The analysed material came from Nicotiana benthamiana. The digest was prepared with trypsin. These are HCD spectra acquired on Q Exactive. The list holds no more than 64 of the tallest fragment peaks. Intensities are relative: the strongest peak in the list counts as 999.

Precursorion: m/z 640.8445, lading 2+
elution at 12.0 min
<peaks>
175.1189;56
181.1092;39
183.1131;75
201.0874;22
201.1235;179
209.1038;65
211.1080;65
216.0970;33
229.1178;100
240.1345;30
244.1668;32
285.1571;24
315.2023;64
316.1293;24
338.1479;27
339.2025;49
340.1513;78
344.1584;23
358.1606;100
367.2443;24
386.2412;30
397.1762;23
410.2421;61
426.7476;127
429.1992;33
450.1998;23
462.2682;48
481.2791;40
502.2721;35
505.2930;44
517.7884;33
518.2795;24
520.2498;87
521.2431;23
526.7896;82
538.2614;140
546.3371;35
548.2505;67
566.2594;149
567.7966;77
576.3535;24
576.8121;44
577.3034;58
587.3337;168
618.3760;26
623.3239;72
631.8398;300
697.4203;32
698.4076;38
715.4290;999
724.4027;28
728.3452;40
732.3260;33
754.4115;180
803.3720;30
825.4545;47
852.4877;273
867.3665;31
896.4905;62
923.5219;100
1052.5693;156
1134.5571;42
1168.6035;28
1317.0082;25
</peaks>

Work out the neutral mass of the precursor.
Multiplying (m/z − 1.00728) by 2 gives a neutral mass of 1279.674 Da.

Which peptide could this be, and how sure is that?
EVEAHPIRAMK
Certainty: near certain, 99%
Close rivals: none

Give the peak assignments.
181.1092 → int(AH-CO)
201.0874 → int(EA)
201.1235 → a2+
209.1038 → int(AH)
211.1080 → b2-H2O+
229.1178 → b2+
338.1479 → int(EAH)
340.1513 → b3-H2O+
358.1606 → b3+
367.2443 → int(PIR)
426.7476 → y7++
429.1992 → b4+
462.2682 → y8++
502.2721 → b9++
505.2930 → y4+
517.7884 → y9-H2O++
518.2795 → y9-NH3++
526.7896 → y9++
538.2614 → a5+
548.2505 → b5-H2O+
566.2594 → b5+
567.7966 → b10++
618.3760 → y5+
631.8398 → precursor-H2O++
698.4076 → y6-NH3+
715.4290 → y6+
852.4877 → y7+
923.5219 → y8+
1052.5693 → y9+
1134.5571 → b10+
Likely co-fragmented peptide: IGSQAAPAEAAPAK (2+, m/z 641.34): y3+ 315.2023, y4+ 386.2412, y8+ 754.4115, y10+ 896.4905, y13+ 1168.6035